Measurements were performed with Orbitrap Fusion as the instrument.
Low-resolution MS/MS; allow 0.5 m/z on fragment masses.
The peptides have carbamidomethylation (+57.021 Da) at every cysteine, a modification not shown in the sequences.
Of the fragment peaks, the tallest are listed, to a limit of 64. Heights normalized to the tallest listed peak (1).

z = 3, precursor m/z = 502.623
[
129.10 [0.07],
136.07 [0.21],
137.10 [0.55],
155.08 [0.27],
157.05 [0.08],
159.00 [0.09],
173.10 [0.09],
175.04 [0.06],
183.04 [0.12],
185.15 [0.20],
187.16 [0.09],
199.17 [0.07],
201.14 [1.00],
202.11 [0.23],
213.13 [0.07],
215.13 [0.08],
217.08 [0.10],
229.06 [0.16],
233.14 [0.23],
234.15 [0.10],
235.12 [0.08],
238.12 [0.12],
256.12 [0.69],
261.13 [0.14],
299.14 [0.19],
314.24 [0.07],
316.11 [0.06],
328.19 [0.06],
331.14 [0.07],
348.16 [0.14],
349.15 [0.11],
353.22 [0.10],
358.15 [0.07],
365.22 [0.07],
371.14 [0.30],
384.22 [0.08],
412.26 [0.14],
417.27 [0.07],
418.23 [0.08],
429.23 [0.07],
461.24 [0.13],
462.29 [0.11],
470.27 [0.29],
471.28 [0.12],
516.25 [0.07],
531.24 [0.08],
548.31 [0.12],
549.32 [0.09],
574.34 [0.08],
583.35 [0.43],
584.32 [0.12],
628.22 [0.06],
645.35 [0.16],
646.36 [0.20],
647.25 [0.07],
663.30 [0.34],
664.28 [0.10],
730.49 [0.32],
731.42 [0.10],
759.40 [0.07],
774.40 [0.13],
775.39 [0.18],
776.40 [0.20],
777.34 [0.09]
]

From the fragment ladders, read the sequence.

The precursor at m/z 502.623 with charge 3+ has a neutral mass of 1504.847 Da.

y series read C-terminus first; origin at water plus a proton (19.018):
y 155.08: +136.06 = an unassigned stretch
y 256.12: +101.04 = T
y 371.14: +115.02 = D
y 470.27: +99.13 = V
y 583.35: +113.08 = L/I
y 730.49: +147.14 = F
Remainder from the last y ion to MH+: 775.36 = an unassigned stretch

b series read N-terminus first; origin at a proton (1.007):
b2 229.06: +228.05 = maybe D + L/I, or E + V, or M + P, or N + N; order not shown
b 365.22: +136.16 = an unassigned stretch
b 663.30: +298.08 = an unassigned stretch
b 776.40: +113.10 = L/I

Reading, N- to C-terminus: [228.05 Da][136.16 Da][298.08 Da]LFLVDT[136.06 Da] (unresolved stretches are given as masses). Any L could be I.

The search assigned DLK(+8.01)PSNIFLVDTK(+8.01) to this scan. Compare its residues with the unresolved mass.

228.05 = DL (calculated 228.111)
136.16 = K(+8.01) (calculated 136.109)
298.08 = PSN (calculated 298.128)
136.06 = K(+8.01) (calculated 136.109)
Total: 1504.847 Da calculated, 1504.847 Da from the precursor.

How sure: 0.99
Annotation: 155.08 = y1, 256.12 = y2, 371.14 = y3, 470.27 = y4, 583.35 = y5, 730.49 = y6, 229.06 = b2, 365.22 = b3, 183.04 = b3 2+, 663.30 = b6, 776.40 = b7, 137.10 = y1-H2O, 238.12 = y2-H2O, 348.16 = b3-NH3, 531.24 = b5-H2O, 759.40 = b7-NH3, 201.14 = a2, 471.28 = y4 isotope, 584.32 = y5 isotope, 664.28 = b6 isotope, 731.42 = y6 isotope, 777.34 = b7 isotope